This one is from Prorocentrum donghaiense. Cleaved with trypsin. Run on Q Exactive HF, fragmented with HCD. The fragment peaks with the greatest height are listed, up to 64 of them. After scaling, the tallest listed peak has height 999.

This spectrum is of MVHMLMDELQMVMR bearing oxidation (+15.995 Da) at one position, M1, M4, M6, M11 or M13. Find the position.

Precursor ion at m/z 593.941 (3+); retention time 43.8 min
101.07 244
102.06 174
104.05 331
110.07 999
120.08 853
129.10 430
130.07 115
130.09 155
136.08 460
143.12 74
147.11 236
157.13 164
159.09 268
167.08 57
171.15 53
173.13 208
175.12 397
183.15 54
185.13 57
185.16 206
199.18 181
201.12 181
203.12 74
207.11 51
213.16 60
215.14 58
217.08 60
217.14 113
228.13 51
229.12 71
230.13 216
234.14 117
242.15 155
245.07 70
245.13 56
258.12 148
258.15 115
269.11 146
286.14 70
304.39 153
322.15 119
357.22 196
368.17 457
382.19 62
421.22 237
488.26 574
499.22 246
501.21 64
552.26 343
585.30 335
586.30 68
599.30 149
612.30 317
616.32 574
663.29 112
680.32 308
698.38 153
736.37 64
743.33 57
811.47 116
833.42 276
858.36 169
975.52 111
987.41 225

Putting the modification on M13 matches y2 at 322.15 and y3 at 421.22; putting it on M11 does not. y3 at 421.22, y4 at 552.26 and y5 at 680.32 can be matched with the modification on M13, but not with it on M6. The assignment to M13 agrees with y4 at 552.26, b5 at 612.30 and y5 at 680.32, while the assignment to M4 does not. It sits on M13: MVHMLMDELQMVM[Oxidation]R.

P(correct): 0.98
Interpreted peaks: 175.12 [y1], 322.15 [y2], 421.22 [y3], 552.26 [y4], 680.32 [y5], 368.17 [b3], 499.22 [b4], 612.30 [b5], 743.33 [b6], 858.36 [b7], 987.41 [b8], 258.15 [y2-CH4SO], 357.22 [y3-CH4SO], 488.26 [y4-CH4SO], 616.32 [y5-CH4SO], 663.29 [y5-NH3], 203.12 [a2], 382.19 [int HML], 101.07 [imm. Q], 102.06 [imm. E], 104.05 [imm. M], 110.07 [imm. H]